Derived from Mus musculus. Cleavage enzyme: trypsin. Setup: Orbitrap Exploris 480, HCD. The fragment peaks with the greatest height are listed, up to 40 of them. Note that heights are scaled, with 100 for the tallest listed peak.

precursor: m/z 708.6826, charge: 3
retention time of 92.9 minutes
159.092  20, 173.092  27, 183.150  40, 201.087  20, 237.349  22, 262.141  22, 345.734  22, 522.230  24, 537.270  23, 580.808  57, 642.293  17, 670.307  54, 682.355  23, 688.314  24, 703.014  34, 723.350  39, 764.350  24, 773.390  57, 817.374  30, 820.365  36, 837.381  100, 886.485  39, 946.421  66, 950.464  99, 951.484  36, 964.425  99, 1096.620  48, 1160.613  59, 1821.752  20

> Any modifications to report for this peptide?
Yes (oxidation on M14).

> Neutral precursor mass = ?
2123.026 Da, calculated as (m/z − 1.00728) × 3.

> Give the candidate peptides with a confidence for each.
1. EATEKEFEPLLNWM[Oxidation]KDK (99%)

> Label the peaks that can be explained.
| m/z | ion |
|---|---|
| 262.14 | y2 |
| 537.27 | y4 |
| 723.35 | y5 |
| 1160.61 | y9 |
| 580.81 | y9²⁺ |
| 201.09 | b2 |
| 688.31 | b6 |
| 964.43 | b8 |
| 773.39 | y6-CH4SO |
| 820.37 | y6-NH3 |
| 1096.62 | y9-CH4SO |
| 670.31 | b6-H2O |
| 817.37 | b7-H2O |
| 946.42 | b8-H2O |
| 173.09 | a2 |
| 159.09 | immonium W |

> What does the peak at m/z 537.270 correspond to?
The ion y4 accounts for m/z 537.270: the last 4 residues (MKDK), charge 1+.